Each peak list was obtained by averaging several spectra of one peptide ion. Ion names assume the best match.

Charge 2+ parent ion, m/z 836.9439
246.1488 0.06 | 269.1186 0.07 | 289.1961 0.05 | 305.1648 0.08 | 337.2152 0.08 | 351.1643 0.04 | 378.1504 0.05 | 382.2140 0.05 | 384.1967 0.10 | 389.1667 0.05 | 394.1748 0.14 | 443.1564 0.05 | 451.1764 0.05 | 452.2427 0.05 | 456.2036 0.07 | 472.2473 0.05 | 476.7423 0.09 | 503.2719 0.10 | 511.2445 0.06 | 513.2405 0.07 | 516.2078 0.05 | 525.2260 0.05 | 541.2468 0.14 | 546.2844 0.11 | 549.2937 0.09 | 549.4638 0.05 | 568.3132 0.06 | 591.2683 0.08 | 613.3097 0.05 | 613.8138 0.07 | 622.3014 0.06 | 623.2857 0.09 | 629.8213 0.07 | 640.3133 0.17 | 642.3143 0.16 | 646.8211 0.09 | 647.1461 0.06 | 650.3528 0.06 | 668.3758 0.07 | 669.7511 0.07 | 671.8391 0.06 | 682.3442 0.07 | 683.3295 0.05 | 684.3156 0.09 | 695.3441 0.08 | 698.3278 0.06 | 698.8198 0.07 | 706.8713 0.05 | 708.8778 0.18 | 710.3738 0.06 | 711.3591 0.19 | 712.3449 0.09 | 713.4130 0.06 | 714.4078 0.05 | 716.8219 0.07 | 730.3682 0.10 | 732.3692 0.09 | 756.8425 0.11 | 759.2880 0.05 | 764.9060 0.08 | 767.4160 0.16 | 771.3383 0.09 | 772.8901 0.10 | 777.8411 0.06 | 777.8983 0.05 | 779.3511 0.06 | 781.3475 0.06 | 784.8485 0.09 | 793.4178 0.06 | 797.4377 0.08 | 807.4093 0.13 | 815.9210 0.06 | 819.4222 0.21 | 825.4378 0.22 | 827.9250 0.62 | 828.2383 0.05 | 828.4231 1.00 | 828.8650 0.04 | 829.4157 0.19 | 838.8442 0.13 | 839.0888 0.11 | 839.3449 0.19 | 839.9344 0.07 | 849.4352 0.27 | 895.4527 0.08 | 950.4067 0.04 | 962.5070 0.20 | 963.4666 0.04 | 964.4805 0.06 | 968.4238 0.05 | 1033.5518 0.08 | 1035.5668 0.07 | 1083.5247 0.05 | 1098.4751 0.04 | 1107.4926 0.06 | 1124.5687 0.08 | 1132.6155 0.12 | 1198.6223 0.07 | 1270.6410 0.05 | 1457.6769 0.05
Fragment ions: 384.1967 int. HFV, 394.1748 b3, 452.2427 y4, 476.7423 b9^2, 503.2719 b10-H2O^2, 513.2405 a4, 541.2468 b4, 549.2937 y5, 622.3014 b5-H2O, 623.2857 b5-NH3, 640.3133 b5, 646.8211 b13^2, 650.3528 y6, 708.8778 y14^2, 711.3591 b6, 772.8901 y15^2, 807.4093 b7-NH3, 827.9250 precursor-H2O^2, 828.4231 precursor-NH3^2, 849.4352 y9, 962.5070 y10, 1033.5518 y11, 1124.5687 b11, 1132.6155 y12
Hits:
1) QQHFVALGAATPAYAK	firm, 99%
Calculated mass: 1671.8733 Da; Bonds covered: 12 of 15; Protein: Teosinte glume architecture 1 (TGA1, Q49I57); Protein's organism: Zea mays

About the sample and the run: Species: Zea mays. Peptides were fragmented with CID.